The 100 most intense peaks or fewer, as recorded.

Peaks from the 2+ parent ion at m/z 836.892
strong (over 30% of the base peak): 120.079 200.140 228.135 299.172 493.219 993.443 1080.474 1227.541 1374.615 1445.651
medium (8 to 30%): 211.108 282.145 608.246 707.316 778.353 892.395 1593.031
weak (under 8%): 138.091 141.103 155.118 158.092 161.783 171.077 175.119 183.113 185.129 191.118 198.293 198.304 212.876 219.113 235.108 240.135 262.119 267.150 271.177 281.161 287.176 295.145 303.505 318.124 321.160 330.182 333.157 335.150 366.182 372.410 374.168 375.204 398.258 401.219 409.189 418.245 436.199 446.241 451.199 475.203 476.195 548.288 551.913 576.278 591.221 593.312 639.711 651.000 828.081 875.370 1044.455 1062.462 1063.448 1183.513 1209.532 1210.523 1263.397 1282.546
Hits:
1. NLAFFSTNAVDGTC[Carbamidomethyl]R | 99%
Elemental formula: C71H109N21O24S | Intensity explained: 90% | Neutral mass: 1671.769 Da
Peak assignments:
- 175.119: y1
- 335.150: y2
- 436.199: y3
- 493.219: y4
- 608.246: y5
- 707.316: y6
- 778.353: y7
- 892.395: y8
- 993.443: y9
- 1080.474: y10
- 1227.541: y11
- 1374.615: y12
- 1445.651: y13
- 228.135: b2
- 299.172: b3
- 446.241: b4
- 593.312: b5
- 158.092: y1-NH3
- 318.124: y2-NH3
- 476.195: y4-NH3
- 591.221: y5-NH3
- 875.370: y8-NH3
- 1062.462: y10-H2O
- 1063.448: y10-NH3
- 1209.532: y11-H2O
- 211.108: b2-NH3
- 281.161: b3-H2O
- 282.145: b3-NH3
- 576.278: b5-NH3
- 200.140: a2
- 271.177: a3
- 418.245: a4
- 185.129: int LA
- 191.118: int AF-CO
- 219.113: int AF
- 235.108: int FS
- 267.150: int FF-CO
- 295.145: int FF
- 366.182: int AFF
- 374.168: int STNA
- 120.079: imm F

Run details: The biological source of the sample is Schistosoma mansoni. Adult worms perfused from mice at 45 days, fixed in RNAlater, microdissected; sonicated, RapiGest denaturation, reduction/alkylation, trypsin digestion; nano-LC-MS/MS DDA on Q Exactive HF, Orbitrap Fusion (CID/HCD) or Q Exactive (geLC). The sample: material: esophageal fragment; time: adult, 45 days after mouse infection. Digestion enzyme: trypsin.